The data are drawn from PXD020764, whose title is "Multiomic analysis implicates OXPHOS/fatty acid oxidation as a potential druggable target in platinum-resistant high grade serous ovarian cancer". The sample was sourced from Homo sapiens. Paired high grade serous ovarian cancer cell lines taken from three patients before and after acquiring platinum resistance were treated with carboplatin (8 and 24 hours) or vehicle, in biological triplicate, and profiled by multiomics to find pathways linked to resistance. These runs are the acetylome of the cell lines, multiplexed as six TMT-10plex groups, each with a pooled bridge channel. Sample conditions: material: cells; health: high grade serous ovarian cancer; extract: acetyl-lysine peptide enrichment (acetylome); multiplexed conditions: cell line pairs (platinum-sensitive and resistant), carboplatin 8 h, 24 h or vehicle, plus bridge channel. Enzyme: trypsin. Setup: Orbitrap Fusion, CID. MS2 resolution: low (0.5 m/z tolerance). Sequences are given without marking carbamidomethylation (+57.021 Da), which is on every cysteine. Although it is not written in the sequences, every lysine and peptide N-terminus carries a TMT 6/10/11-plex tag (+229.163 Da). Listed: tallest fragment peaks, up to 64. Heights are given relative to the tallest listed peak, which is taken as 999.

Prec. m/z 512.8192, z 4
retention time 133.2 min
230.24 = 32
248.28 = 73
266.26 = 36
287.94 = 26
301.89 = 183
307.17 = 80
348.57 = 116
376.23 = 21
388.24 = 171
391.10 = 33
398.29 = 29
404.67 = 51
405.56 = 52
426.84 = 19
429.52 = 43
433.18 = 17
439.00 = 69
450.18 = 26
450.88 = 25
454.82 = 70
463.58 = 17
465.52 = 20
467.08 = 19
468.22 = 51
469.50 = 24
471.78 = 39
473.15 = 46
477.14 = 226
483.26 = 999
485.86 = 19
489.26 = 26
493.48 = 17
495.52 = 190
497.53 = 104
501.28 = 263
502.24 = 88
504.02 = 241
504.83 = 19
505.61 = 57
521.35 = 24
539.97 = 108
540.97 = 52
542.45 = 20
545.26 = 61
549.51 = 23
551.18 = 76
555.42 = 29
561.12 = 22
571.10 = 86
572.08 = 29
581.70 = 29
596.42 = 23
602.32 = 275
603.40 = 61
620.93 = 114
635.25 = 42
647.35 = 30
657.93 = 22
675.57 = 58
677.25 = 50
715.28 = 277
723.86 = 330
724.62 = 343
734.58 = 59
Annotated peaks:
ion	m/z
y3 +RHR	468.22
y9(2+)	539.97
y13(2+)	723.86
b2 +AS	388.24
b3 +I	501.28
b4 +T	602.32
b4(2+)	301.89
y8(2+) or y13(3+)	483.26
b3 isotope	502.24
b4 isotope	603.40
Best match: ASITPGTILIILTGRHR [99%]
Formula: C89[13C]4H163N26[15N]O24; Monoisotopic mass: 2047.2469 Da; Error: +0.4 ppm; Bonds covered: 5 of 16; Source protein: Large ribosomal subunit protein eL6 (RPL6, Q02878); Taxon: Homo sapiens; Precursor neutral mass: 2047.248 Da; Residues the ladder does not order: A1-S2, P5-I8, L9-G14, R15-R17